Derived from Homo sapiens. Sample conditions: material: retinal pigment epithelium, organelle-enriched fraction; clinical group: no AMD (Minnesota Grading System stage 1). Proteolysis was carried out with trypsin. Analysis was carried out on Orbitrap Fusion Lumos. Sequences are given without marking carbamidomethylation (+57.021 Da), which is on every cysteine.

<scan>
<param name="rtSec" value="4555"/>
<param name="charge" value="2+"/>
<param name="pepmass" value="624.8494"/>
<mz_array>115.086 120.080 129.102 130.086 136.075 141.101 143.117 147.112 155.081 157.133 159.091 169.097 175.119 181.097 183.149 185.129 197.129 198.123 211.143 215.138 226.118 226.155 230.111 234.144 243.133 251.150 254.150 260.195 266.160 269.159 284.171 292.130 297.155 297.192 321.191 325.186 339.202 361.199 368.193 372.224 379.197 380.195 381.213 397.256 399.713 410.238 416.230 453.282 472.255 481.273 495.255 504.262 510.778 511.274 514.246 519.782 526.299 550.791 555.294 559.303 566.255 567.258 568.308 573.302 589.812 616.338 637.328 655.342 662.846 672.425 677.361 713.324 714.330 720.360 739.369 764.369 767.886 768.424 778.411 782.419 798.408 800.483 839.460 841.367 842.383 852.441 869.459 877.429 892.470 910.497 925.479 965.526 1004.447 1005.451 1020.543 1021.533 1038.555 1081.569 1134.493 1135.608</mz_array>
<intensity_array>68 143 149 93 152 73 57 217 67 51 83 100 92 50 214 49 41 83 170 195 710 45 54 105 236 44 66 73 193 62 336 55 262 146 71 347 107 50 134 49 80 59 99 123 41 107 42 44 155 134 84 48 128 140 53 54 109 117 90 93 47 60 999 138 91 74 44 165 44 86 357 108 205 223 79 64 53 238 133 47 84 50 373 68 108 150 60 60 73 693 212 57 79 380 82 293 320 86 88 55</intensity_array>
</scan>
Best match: LPQAALEEIHK
Certainty: near certain, 99%
PTMs: none | Chemical formula: C56H93N15O17 | Calculated monoisotopic mass: 1247.6874 Da | Precursor error: -2.5 ppm | Intensity explained: 57% | Bonds covered: 10 of 10 | From protein: Short-chain dehydrogenase/reductase 3 (DHRS3, O75911) | Residues: 277-287 | Neutral mass: 1247.684 Da | Termini: one end was not made by the enzyme | Residues whose order the peaks leave open: none
Ion assignments: 147.112: y(1) | 284.171: y(2) | 397.256: y(3) | 526.299: y(4) | 655.342: y(5) | 768.424: y(6) | 839.460: y(7) | 910.497: y(8) | 1038.555: y(9) | 519.782: y(9)²⁺ | 1135.608: y(10) | 568.308: y(10)²⁺ | 211.143: b(2) | 339.202: b(3) | 410.238: b(4) | 481.273: b(5) | 852.441: b(8) | 965.526: b(9) | 129.102: y(1)-H2O | 130.086: y(1)-NH3 | 266.160: y(2)-H2O | 637.328: y(5)-H2O | 1020.543: y(9)-H2O | 1021.533: y(9)-NH3 | 510.778: y(9)-H2O²⁺ | 511.274: y(9)-NH3²⁺ | 559.303: y(10)-H2O²⁺ | 321.191: b(3)-H2O | 183.149: a(2) | 453.282: a(5) | 616.338: p-NH3²⁺ | 157.133: int(AL-CO) | 185.129: int(AL) | 198.123: int(PQ-CO) | 215.138: int(LE-CO) | 226.118: int(PQ) | 243.133: int(LE) | 251.150: int(IH) | 297.155: int(PQA) | 368.193: int(PQAA) | 380.195: int(EIH)